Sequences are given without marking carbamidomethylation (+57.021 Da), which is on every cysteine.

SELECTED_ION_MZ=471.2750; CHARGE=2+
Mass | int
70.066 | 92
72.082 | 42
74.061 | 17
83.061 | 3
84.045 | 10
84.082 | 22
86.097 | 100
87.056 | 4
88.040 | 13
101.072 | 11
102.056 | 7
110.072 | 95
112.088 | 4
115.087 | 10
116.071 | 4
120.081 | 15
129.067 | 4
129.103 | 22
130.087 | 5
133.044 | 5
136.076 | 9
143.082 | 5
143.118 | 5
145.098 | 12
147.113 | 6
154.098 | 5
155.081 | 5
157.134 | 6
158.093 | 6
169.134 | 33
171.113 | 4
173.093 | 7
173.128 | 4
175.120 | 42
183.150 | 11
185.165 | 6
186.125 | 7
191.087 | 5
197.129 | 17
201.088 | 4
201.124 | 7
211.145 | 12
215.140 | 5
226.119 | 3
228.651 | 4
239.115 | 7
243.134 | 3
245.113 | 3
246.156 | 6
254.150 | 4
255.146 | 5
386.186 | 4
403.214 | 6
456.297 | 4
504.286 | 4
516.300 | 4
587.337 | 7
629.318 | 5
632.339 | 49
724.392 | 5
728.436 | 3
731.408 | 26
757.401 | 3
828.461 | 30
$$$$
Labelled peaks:
ion	m/z
imm P	70.066
imm V	72.082
imm T	74.061
imm L/I	86.097
imm D	88.040
internal GA-CO	101.072
imm R-NH3	112.088
internal GA	129.067
y1-NH3	158.093
internal PV-CO	169.134
y1	175.120
a2	183.150
internal PV	197.129
b2	211.145
internal LT	215.140
internal PVG	254.150
y6	632.339
y7	731.408
y8	828.461
Possible peptides:
1. IPVGALTDR (prob. 99%)
Elemental formula: C41H72N12O13; Calculated monoisotopic mass: 940.5342 Da; Precursor error: +1.3 ppm; Explained intensity: 58%; Cleavages seen: 4 of 8; Protein: Nitrate/nitrite transporter NarK2 (narK2, A0ABY3ZCA3); Protein's organism: Streptomyces rimosus; Precursor neutral mass: 940.535 Da

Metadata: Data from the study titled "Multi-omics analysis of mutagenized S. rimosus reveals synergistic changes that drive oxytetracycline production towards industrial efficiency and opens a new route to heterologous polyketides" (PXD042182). The sample is from Streptomyces rimosus subsp. rimosus. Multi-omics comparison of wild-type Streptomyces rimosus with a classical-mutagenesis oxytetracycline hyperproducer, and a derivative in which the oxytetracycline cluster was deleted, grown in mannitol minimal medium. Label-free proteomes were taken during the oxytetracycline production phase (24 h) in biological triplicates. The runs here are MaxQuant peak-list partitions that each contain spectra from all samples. Sample details: material: cells. Digestion: trypsin. Analysis was carried out on Q Exactive HF. Multiply charged fragments may be listed at their singly charged m/z, since the data were charge-deconvoluted.